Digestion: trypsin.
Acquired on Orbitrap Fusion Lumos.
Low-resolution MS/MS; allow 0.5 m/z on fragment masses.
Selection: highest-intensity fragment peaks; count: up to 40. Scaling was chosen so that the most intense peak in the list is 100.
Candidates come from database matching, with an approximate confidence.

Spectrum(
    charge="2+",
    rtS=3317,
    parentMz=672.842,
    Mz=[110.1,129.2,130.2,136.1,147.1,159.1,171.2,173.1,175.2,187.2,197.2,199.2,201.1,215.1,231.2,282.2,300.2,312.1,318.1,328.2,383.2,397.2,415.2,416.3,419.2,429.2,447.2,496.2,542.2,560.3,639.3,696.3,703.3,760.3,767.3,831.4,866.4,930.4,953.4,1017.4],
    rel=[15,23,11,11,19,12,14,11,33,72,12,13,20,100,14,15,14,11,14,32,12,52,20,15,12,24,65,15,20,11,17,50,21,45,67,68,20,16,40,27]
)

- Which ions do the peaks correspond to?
  175.2 -> y1 +R, 312.1 -> y2 +H, 703.3 -> y5 +PFM[Oxidation], 760.3 -> y6 +G, 831.4 -> y7 +A, 930.4 -> y8 +V, 1017.4 -> y9 +S, 215.1 -> b2 +DV, 328.2 -> b3 +L, 415.2 -> b4 +S, 197.2 -> b2-H2O, 397.2 -> b4-H2O, 496.2 -> b5-H2O, 187.2 -> a2, 300.2 -> a3, 110.1 -> immonium H

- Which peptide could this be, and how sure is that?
  DVLSVAGPFM[Oxidation]HR (firm)

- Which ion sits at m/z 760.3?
  For m/z 760.3, the assignment is y6: the last 6 residues (GPFMHR), charge 1+.

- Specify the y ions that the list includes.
  y1, y2, y5, y6, y7, y8 and y9.

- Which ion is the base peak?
  The signal at m/z 215.1 corresponds to b2, namely the first 2 residues (DV), charge 1+.